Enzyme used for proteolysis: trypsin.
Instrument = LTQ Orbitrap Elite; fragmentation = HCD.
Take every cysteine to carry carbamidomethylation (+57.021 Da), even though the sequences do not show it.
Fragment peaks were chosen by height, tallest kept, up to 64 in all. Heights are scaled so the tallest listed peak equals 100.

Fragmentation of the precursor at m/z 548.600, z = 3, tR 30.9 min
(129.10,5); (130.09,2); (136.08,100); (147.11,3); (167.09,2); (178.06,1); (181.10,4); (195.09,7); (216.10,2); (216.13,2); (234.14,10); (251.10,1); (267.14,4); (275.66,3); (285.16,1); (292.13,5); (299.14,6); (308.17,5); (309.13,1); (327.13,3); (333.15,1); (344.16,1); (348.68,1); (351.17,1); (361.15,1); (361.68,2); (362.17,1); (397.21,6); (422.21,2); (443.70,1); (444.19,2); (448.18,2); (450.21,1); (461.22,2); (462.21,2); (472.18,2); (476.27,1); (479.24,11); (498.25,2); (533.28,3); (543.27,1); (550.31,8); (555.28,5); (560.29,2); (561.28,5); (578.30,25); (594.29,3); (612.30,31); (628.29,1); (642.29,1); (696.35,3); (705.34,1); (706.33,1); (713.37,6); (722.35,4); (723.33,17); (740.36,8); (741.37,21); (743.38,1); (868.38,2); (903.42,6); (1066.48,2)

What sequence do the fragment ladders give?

The precursor has m/z 548.600 and charge 3+, which gives a neutral mass of 1642.778 Da.

y ladder (C-terminus first), start = water + proton (19.018):
y1 147.11: +128.09 = K
y2 234.14: +87.03 = S
y3 397.21: +163.07 = Y
y4 498.25: +101.04 = T
y5 555.28: +57.03 = G
y6 612.30: +57.02 = G
y7 740.36: +128.06 = Q
y8 903.42: +163.06 = Y
y9 1066.48: +163.06 = Y
Remainder from the last y ion to MH+: 577.31 = an unresolved gap

b series (read from the N-terminus; start 1.007, a proton):
b2 195.09: +194.08 = a gap (could be G + H, in either order)
b3 308.17: +113.08 = L/I
b4 422.21: +114.04 = N
b5 479.24: +57.03 = G
b6 578.30: +99.06 = V
b7 741.37: +163.07 = Y

Combined: [194.08 Da]LNGVYYQGGTYSK. These steps give only the mass of each gap. L = Leu or Ile.

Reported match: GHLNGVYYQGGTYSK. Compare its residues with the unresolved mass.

- GH: calculated 194.080, observed 194.08
Peptide mass: 1642.774 Da (calculated).

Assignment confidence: 99%
Matched peaks:
  147.11 y1
  234.14 y2
  397.21 y3
  498.25 y4
  555.28 y5
  612.30 y6
  740.36 y7
  903.42 y8
  1066.48 y9
  195.09 b2
  308.17 b3
  422.21 b4
  479.24 b5
  578.30 b6
  741.37 b7
  129.10 y1-H2O
  130.09 y1-NH3
  216.13 y2-H2O
  594.29 y6-H2O
  722.35 y7-H2O
  723.33 y7-NH3
  361.68 y7-H2O++
  362.17 y7-NH3++
  443.70 y8-NH3++
  461.22 b5-H2O
  462.21 b5-NH3
  560.29 b6-H2O
  561.28 b6-NH3
  167.09 a2
  550.31 a6
  713.37 a7
  216.10 int(GGT)
  251.10 int(YS)
  285.16 int(LNG)
  292.13 int(YQ)
  299.14 int(YY-CO)
  327.13 int(YY)
  344.16 int(QGGT)
  136.08 immonium Y